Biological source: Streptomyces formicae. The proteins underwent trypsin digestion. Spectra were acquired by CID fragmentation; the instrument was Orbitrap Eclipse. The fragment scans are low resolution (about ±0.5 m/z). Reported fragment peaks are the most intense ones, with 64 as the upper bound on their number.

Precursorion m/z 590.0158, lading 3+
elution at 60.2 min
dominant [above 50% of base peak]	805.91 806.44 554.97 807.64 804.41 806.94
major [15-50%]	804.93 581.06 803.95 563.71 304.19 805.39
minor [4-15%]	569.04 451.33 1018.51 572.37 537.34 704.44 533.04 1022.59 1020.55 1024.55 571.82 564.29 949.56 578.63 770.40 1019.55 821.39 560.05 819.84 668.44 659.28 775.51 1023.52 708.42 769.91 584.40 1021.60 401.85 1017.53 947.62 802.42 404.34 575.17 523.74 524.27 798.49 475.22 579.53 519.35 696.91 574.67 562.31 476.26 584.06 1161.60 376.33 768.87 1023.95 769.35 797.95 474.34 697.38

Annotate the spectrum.
- 451.33: y1
- 304.19: y2²⁺
- 947.62: y6
- 474.34: y6²⁺
- 696.91: y10²⁺
- 376.33: b1
- 708.42: b4
- 821.39: b5
- 949.56: b7
- 1161.60: b9
- 581.06: b9²⁺
- 659.28: b10²⁺
- 704.44: y3-H2O
- 572.37: b9-H2O²⁺

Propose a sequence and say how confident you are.
- [+304.2071]-AQGFLGAPDRK[+304.2071] (99%)

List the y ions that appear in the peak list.
y1, y2, y6 and y10.

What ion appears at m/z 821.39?
The peak at m/z 821.39 is assigned to b5, which represents the first 5 residues (AQGFL), charge 1+.

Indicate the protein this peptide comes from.
Cytoplasmic protein (KY5_3171, A0A291Q921), residues 23 to 33.

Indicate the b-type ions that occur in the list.
b1, b4, b5, b7, b9 and b10.